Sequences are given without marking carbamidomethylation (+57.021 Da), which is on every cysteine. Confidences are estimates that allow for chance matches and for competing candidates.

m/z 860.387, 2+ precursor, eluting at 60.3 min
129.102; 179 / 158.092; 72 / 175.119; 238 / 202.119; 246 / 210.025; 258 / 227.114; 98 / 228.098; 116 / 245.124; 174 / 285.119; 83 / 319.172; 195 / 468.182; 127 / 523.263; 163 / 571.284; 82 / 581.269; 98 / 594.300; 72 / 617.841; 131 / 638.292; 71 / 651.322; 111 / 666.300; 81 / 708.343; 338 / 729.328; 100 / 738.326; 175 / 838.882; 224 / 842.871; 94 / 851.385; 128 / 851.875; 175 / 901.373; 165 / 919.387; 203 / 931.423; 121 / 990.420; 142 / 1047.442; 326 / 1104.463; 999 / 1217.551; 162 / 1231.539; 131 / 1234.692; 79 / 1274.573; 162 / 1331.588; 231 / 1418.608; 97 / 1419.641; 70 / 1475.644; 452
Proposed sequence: FGQGVDNAAGQAGN[Deamidated]EAGR, toss-up; FGQGVDNAAGQ[Deamidated]AGNEAGR, long shot
The site of the modification is ambiguous.
Neutral mass: 1718.759 Da
Matched peaks, assuming the first: 175.12 (y1+) | 931.42 (y10+) | 1231.54 (y13+) | 158.09 (y1-NH3+) | 851.39 (parent-H2O++) | 851.88 (parent-NH3++)

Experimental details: The sample material stems from Homo sapiens. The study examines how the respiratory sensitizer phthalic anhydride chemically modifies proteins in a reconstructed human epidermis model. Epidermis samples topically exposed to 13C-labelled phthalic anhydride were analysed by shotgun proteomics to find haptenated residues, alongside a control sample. Experimental condition: material: reconstructed human epidermis. Digestion enzyme: trypsin. Acquired on Q Exactive HF.